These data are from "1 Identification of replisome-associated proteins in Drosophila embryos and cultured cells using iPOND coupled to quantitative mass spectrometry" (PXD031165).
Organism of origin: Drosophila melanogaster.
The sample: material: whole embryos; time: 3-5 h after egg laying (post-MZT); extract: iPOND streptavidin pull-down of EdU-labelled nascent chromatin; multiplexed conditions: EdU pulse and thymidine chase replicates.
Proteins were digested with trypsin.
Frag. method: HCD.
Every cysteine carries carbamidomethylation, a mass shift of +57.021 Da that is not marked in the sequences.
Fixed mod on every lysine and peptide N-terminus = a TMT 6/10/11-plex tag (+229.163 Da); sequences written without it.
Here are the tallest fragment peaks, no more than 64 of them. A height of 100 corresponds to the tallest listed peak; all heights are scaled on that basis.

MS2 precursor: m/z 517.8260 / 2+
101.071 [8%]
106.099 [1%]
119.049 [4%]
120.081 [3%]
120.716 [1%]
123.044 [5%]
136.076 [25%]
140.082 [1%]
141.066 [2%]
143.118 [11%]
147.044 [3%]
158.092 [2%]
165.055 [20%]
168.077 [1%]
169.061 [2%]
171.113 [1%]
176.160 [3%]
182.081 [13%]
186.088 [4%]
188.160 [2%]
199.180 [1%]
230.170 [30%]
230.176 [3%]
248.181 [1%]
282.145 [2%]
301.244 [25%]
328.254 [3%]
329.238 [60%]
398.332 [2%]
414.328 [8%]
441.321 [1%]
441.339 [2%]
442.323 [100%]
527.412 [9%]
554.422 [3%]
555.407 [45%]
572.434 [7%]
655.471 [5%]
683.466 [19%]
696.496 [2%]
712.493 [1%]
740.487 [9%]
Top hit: VLIQGIY, probability 98%
Modified residues: only the fixed ones; Elemental formula: C47[13C]4H84N9[15N]O12; Monoisotopic mass: 1033.6375 Da; Mass error: -0.0 ppm; Intensity explained: 83%; Bonds covered: 6 of 6; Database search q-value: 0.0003; Protein: DNA replication licensing factor Mcm5 (Mcm5, Q9VGW6); Location: 258-264; Protein's organism: Drosophila melanogaster; Precursor neutral mass: 1033.637 Da; Order taken from the database: none
Identified fragments: 101.071 [Q immonium] | 136.076 [Y immonium] | 143.118 [int(GI-CO)] | 158.092 [int(QG-CO)] | 171.113 [int(GI)] | 182.081 [y1] | 186.088 [int(QG)] | 230.170 [cleaved tag] | 301.244 [a1] | 329.238 [b1] | 414.328 [a2] | 442.323 [b2] | 527.412 [a3] | 555.407 [b3] | 655.471 [a4] | 683.466 [b4] | 712.493 [a5] | 740.487 [b5]